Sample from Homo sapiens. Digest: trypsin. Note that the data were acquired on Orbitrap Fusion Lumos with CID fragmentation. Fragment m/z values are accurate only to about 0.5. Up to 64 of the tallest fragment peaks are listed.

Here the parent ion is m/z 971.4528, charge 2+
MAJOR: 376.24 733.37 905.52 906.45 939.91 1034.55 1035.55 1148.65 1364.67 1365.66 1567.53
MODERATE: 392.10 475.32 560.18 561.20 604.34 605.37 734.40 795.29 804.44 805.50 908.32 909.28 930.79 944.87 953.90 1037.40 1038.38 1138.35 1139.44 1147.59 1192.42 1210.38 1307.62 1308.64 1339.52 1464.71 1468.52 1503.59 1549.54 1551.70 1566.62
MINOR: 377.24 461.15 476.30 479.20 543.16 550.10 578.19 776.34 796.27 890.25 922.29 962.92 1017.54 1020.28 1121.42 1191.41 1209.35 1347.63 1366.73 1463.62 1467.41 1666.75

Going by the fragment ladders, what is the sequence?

Precursor: m/z 971.4528; charge: 2+; neutral mass: 1940.891 Da.

y ladder, read from the C-terminal end, beginning with water plus a proton (19.018):
y1 376.24: +357.22 = K(+229.16)
y2 475.32: +99.08 = V
y3 604.34: +129.02 = E
y4 733.37: +129.03 = E
y5 804.44: +71.07 = A
y6 905.52: +101.08 = T
y7 1034.55: +129.03 = E
y8 1147.59: +113.04 = L/I
y9 1307.62: +160.03 = C(+57.02)
y10 1364.67: +57.05 = G
y11 1463.62: +98.95 = V
MH+ exceeds the last y ion by 478.28, corresponding to a gap, left open

Take a proton (1.007) as the start and read the b series from the N-terminus:
b? 392.10: +391.09 = a gap, left open
b? 479.20: +87.10 = S
b? 578.19: +98.99 = V
b? 795.29: +217.10 = a gap, perhaps C(+57.02) + G
b? 908.32: +113.03 = L/I
b? 1037.40: +129.08 = E
b? 1138.35: +100.95 = T
b? 1209.35: +71.00 = A
b? 1467.41: +258.06 = a gap consistent with E + E
b? 1566.62: +99.21 = V
Going from the last b ion to the whole peptide (MH+ minus water): 357.27 = K(+229.16)

That gives [391.09 Da]SVGC(cam)LETAEEVK(tmt); these steps do not settle the rest. Any L could be I.

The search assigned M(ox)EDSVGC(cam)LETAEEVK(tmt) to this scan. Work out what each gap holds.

The gap of 391.09 is M(ox)ED, calculated 391.105.
Peptide mass: 1940.891 Da (calculated).

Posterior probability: 0.99
Fragment annotation:
mz,ion
376.24,y1
377.24,y1 13C
392.10,b3
461.15,b4-H2O
475.32,y2
476.30,y2 13C
479.20,b4
550.10,a5
560.18,b5-H2O
578.19,b5
604.34,y3
733.37,y4
734.40,y4 13C
795.29,b7
796.27,b7 13C
804.44,y5
890.25,b8-H2O
905.52,y6
908.32,b8
1017.54,y7-NH3
1034.55,y7
1037.40,b9
1121.42,b10-NH3
1138.35,b10
1147.59,y8
1191.41,b11-H2O
1192.42,b11-NH3
1209.35,b11
1307.62,y9
1347.63,y10-NH3
1364.67,y10
1463.62,y11
1467.41,b13
1566.62,b14